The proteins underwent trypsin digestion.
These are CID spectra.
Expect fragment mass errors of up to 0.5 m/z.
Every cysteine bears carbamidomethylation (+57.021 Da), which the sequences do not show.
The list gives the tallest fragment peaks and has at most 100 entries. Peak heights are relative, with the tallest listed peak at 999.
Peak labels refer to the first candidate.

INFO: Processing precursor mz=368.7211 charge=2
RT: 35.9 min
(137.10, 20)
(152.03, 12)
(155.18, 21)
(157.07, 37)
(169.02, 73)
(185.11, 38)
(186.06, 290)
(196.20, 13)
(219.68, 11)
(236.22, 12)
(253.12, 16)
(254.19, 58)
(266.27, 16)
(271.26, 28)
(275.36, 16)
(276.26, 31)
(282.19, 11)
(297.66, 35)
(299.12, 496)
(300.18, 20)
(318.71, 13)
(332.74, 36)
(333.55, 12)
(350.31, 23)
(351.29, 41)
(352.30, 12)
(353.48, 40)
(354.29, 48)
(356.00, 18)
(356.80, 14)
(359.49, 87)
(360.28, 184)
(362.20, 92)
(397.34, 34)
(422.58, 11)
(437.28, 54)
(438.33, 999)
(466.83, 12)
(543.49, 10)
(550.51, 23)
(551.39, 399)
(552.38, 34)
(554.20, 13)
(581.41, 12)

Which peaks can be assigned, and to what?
[(169.02, "b2-NH3"), (185.11, "y1"), (186.06, "b2"), (271.26, "a3"), (276.26, "y5²⁺"), (299.12, "b3"), (359.49, "prec-H2O²⁺"), (438.33, "y4"), (551.39, "y5")]

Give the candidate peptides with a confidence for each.
GQIPGVR(+10) (confidence 95%)

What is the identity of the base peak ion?
m/z 438.33 represents y4, namely the last 4 residues (PGVR), charge 1+.

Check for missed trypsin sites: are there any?
None were missed.